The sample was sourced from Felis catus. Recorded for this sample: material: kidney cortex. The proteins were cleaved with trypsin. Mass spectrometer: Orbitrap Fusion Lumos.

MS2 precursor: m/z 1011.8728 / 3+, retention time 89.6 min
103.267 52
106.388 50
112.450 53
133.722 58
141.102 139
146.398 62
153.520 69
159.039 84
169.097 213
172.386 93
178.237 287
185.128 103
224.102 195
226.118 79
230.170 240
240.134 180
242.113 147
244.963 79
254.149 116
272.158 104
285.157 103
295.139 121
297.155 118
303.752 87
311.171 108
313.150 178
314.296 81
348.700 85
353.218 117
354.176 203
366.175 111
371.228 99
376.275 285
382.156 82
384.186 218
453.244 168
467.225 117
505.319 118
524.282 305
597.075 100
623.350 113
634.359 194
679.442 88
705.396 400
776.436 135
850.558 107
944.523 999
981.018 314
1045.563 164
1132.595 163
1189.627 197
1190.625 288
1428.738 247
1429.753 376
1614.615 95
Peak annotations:
- 376.275: y(1)
- 505.319: y(2)
- 634.359: y(3)
- 705.396: y(4)
- 776.436: y(5)
- 944.523: y(7)
- 1045.563: y(8)
- 1132.595: y(9)
- 1189.627: y(10)
- 1428.738: y(13)
- 185.128: b(2)
- 272.158: b(3)
- 371.228: b(4)
- 254.149: b(3)-18
- 353.218: b(4)-18
- 224.102: int. PGS-18
- 226.118: int. PAG
- 240.134: int. AAP
- 242.113: int. PGS
- 285.157: int. GGAV
- 297.155: int. AAPG
- 311.171: int. AAPA
- 313.150: int. APGS
- 354.176: int. PAGGA
- 384.186: int. PGSAA
- 453.244: int. PAGGAV
- 230.170: tag ion
- 1190.625: y(10) iso1
- 1429.753: y(13) iso1
Best hit: LASVPAGGAVAVSAAPGSAAPAAGSTPAAAEEK[+229.1629] (strong)
Modified residues: a TMT 6/10/11-plex tag on K33
Chemical formula: C128[13C]4H218N35[15N]O45
Theoretical neutral mass: 3032.5981 Da
Share of listed intensity explained: 66%
Bond coverage: 13 of 32
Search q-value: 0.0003
Protein match: Large ribosomal subunit protein P2 (RPLP2, A0ABI7W5G5)
Organism: Felis catus